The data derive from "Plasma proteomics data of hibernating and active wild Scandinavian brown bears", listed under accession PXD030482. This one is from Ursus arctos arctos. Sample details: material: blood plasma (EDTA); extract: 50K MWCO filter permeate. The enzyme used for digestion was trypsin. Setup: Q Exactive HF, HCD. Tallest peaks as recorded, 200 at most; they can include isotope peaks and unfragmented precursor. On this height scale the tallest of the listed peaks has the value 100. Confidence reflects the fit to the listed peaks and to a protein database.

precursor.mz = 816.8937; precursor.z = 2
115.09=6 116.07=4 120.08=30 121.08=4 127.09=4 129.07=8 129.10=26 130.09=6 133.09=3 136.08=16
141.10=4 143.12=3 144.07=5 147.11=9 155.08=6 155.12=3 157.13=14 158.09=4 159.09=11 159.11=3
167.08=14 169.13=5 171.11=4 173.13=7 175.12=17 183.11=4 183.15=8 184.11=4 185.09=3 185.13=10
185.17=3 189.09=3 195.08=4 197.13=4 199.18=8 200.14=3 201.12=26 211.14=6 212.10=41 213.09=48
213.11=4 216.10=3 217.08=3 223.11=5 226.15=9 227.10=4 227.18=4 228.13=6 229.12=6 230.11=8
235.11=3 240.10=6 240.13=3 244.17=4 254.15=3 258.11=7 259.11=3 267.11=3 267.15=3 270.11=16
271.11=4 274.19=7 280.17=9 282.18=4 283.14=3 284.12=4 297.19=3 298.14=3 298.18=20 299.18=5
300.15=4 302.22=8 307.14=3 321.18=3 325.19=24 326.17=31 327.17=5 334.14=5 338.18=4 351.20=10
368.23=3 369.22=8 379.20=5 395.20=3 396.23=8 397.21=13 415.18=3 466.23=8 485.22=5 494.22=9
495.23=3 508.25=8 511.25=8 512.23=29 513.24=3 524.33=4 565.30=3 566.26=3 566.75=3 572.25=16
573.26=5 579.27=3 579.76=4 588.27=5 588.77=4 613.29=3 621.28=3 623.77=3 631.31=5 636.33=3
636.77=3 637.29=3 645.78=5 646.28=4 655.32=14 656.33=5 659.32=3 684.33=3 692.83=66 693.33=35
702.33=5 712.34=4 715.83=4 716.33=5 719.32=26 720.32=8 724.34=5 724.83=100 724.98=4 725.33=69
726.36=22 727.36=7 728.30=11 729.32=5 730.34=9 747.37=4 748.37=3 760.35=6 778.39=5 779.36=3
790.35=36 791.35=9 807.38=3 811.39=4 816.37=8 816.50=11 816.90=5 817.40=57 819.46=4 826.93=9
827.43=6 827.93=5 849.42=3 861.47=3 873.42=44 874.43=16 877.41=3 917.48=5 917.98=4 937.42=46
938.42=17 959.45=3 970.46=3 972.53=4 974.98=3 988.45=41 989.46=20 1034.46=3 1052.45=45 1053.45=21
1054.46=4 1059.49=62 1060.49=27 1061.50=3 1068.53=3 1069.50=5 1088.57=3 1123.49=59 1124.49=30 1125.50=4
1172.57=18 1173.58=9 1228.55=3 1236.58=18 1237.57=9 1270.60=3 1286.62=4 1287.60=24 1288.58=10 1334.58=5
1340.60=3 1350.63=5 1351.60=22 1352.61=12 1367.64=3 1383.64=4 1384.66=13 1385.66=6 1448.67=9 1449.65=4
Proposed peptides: {"IAPN[+0.9840]LADFAFSM[+15.9949]YR": "high, 99%"}
Molecular formula: C75H109N17O22S
Calculated mass: 1631.7654 Da
Mass error: +4.6 ppm
Share of listed intensity explained: 57%
Cleavages seen: 13 of 13
Assigned peaks: 724.83 -> y12^2+ | 725.33 -> y12^2+ isotope | 692.83 -> y12-CH4SO^2+ | 1059.49 -> y9-CH4SO | 1123.49 -> y9 | 937.42 -> y7 | 1052.45 -> y8 | 873.42 -> y7-CH4SO | 988.45 -> y8-CH4SO | 790.35 -> y6 | 693.33 -> y12-CH4SO^2+ isotope | 326.17 -> internal PN[+0.9840]L | 120.08 -> imm. F | 1124.49 -> y9 isotope | 512.23 -> internal PN[+0.9840]LAD | 1060.49 -> y9-CH4SO isotope | 719.32 -> y5 | 1287.60 -> y11-CH4SO | 726.36 -> y6-CH4SO | 1351.60 -> y11 | 1053.45 -> y8 isotope | 989.46 -> y8-CH4SO isotope | 1236.58 -> y10 | 1172.57 -> y10-CH4SO | 938.42 -> y7 isotope | 175.12 -> y1 | 136.08 -> imm. Y | 572.25 -> y4 | 874.43 -> y7-CH4SO isotope | 157.13 -> a2 | 655.32 -> y5-CH4SO | 1384.66 -> y12-CH4SO | 397.21 -> b4 | 1352.61 -> y11 isotope | 185.13 -> b2 | 1173.58 -> y10-CH4SO isotope | 791.35 -> y6 isotope | 720.32 -> y5 isotope | 508.25 -> y4-CH4SO | 727.36 -> y6-CH4SO isotope | 760.35 -> y13^2+ | 1385.66 -> y12-CH4SO isotope | 379.20 -> b4-H2O | 334.14 -> internal ADF | 656.33 -> y5-CH4SO isotope | 327.17 -> internal PN[+0.9840]L isotope | 716.33 -> y12-H2O^2+ isotope | 485.22 -> y3 | 1334.58 -> y11-NH3 | 715.83 -> y12-H2O^2+ | 158.09 -> y1-NH3 | 121.08 -> imm. F isotope | 338.18 -> y2 | 282.18 -> b3 | 300.15 -> internal N[+0.9840]LA | 284.12 -> internal APN[+0.9840] | 1061.50 -> y9-CH4SO 2nd isotope | 513.24 -> internal PN[+0.9840]LAD isotope | 415.18 -> internal N[+0.9840]LAD